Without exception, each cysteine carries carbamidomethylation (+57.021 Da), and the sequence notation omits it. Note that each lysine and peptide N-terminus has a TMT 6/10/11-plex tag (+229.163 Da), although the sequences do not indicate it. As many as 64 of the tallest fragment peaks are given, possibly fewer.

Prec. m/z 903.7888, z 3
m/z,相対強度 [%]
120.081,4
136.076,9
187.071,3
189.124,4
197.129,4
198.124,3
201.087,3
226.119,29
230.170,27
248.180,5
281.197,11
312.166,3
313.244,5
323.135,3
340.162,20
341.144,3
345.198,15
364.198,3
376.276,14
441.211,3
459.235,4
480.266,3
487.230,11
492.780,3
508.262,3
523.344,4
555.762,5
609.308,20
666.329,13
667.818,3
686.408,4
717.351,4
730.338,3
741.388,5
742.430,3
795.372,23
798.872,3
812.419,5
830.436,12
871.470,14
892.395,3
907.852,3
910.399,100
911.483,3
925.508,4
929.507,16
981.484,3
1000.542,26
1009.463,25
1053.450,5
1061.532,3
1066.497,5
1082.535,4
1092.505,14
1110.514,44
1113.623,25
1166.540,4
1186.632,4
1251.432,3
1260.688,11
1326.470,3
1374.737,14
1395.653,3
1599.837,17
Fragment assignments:
189.124 → y(2)
717.351 → y(7)
830.436 → y(8)
929.507 → y(9)
1000.542 → y(10)
1113.623 → y(11)
1260.688 → y(12)
1374.737 → y(13)
1599.837 → y(15)
345.198 → b(1)
508.262 → b(2)
609.308 → b(3)
666.329 → b(4)
795.372 → b(5)
910.399 → b(6)
1009.463 → b(7)
1110.514 → b(8)
812.419 → y(8)-18
892.395 → b(6)-18
1092.505 → b(8)-18
480.266 → a(2)
187.071 → internal GE
198.124 → internal PQ-28
201.087 → internal AE
226.119 → internal PQ
340.162 → internal PQN
441.211 → internal TPQN
487.230 → internal PQNF
120.081 → imm. F
136.076 → imm. Y
230.170 → tag ion
What it could be:
1. DYTGEDVTPQNFLAVLRGDAEAV (0.99)
Modified residues: only the fixed ones
Elemental formula: C116[13C]4H186N29[15N]O41
Theoretical neutral mass: 2708.3496 Da
Bonds covered: 16 of 22
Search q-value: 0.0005
Organism: Homo sapiens
Order not fixed by the main ion series: P9-Q10, R17-E21, A22-V23

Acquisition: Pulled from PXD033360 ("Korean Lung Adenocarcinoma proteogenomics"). Sample organism: Homo sapiens. Conditions of this sample: material: lung tissue; clinical group: never-smoker lung adenocarcinoma without EGFR or ALK alteration; extract: tryptic peptides, high-pH reversed-phase fraction, global proteome; fraction: 9. The proteins had been digested by trypsin. MS instrument: Q Exactive | fragmentation: HCD.